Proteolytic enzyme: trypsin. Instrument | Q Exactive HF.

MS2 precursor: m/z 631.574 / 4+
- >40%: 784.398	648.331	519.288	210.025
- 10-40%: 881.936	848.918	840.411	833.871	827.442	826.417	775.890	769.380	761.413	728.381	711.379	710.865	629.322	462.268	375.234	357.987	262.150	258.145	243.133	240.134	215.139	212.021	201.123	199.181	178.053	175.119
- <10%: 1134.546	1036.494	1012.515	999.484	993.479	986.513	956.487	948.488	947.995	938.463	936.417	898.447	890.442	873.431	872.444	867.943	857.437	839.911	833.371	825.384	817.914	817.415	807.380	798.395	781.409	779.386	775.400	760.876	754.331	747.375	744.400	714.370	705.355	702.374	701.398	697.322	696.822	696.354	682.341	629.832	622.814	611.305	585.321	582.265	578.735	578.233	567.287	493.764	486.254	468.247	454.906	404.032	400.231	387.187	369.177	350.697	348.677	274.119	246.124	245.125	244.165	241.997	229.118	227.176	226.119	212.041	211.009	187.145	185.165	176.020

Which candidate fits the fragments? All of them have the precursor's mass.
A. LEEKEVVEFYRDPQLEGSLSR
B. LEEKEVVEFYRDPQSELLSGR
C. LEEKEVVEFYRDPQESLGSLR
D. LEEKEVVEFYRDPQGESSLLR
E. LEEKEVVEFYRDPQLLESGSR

LEEKEVVEFYRDPQLEGSLSR, option A. Looking at matched b and y ions, we get 24 for A, 18 for B, 19 for C, 18 for D and 21 for E.

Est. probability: 0.99
Annotated peaks: y5 = 519.29 | y6 = 648.33 | y13++ = 784.40 | y14++ = 848.92 | y7 = 761.41 | b14++ = 881.94 | b6 = 728.38 | a2 = 215.14 | b2 = 243.13 | y12++ = 710.87 | b12++ = 769.38 | y1 = 175.12 | b7 = 827.44 | b5 = 629.32 | y2 = 262.15 | y14-NH3++ = 840.41 | int EK-H2O = 240.13 | y4 = 462.27 | y13-NH3++ = 775.89 | int SL = 201.12 | int EK = 258.15 | y3 = 375.23 | y9 = 986.51 | b8 = 956.49 | y15++ = 898.45 | y13-H2O++ = 775.40 | y17++ = 1012.52 | y14-H2O++ = 839.91 | b13++ = 817.91 | int EV = 229.12 | int EEK-H2O = 369.18 | int PQ = 226.12 | b12-NH3++ = 760.88 | b15++ = 938.46 | b14-NH3++ = 873.43 | int FYRD = 582.27 | int EEK = 387.19 | int EKEV = 486.25 | int PQLE = 468.25 | y8-NH3 = 872.44 | y9++ = 493.76 | b5-H2O = 611.31 | y16++ = 948.00 | y7-NH3 = 744.40 | y2-NH3 = 245.13